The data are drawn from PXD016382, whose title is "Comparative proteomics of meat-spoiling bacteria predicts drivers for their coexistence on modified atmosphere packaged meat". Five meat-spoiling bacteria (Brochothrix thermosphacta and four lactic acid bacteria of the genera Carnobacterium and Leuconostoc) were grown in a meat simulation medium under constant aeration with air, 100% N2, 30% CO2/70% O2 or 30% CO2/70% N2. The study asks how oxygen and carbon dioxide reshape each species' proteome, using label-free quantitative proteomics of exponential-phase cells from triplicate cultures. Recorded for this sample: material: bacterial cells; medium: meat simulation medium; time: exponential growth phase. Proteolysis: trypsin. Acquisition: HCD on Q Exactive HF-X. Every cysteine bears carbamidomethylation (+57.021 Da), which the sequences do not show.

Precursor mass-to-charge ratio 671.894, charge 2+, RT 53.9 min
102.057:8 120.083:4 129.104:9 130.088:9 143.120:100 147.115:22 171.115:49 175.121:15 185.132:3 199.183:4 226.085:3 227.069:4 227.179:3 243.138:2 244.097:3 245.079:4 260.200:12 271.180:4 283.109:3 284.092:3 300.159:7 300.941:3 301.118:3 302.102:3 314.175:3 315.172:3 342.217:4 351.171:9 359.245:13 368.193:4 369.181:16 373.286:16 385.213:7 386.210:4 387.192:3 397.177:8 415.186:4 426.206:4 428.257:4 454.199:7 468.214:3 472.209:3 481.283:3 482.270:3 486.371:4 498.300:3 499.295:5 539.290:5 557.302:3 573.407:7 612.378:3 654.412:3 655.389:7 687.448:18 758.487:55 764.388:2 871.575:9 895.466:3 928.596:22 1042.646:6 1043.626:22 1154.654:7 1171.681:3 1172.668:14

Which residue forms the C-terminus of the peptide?
It is lysine (K).

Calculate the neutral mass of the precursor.
1341.773 Da, where the mass equals 2 times (m/z − 1.00728).

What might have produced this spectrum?
  GIEN[Deamidated]GIANSILIK: very high, 99%

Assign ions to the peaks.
{"147.12": "y1", "260.20": "y2", "373.29": "y3", "486.37": "y4", "573.41": "y5", "687.45": "y6", "758.49": "y7", "871.58": "y8", "928.60": "y9", "1043.63": "y10", "1172.67": "y11", "171.12": "b2", "300.16": "b3", "415.19": "b4", "472.21": "b5", "129.10": "y1-H2O", "130.09": "y1-NH3", "1154.65": "y11-H2O", "397.18": "b4-H2O", "454.20": "b5-H2O", "143.12": "a2", "387.19": "a4", "185.13": "internal-IA", "199.18": "internal-IL-CO", "227.07": "internal-EN[Deamidated]-H2O", "227.18": "internal-IL", "243.14": "internal-IE", "245.08": "internal-EN[Deamidated]", "284.09": "internal-EN[Deamidated]G-H2O", "302.10": "internal-EN[Deamidated]G", "315.17": "internal-NSI", "386.21": "internal-IANS", "428.26": "internal-NSIL", "102.06": "E immonium"}

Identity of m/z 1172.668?
At m/z 1172.668: y11, corresponding to the last 11 residues (ENGIANSILIK), charge 1+.

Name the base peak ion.
At m/z 143.120 the ion is a2, which denotes the first 2 residues (GI), charge 1+, minus CO.

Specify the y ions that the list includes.
y1, y2, y3, y4, y5, y6, y7, y8, y9, y10 and y11.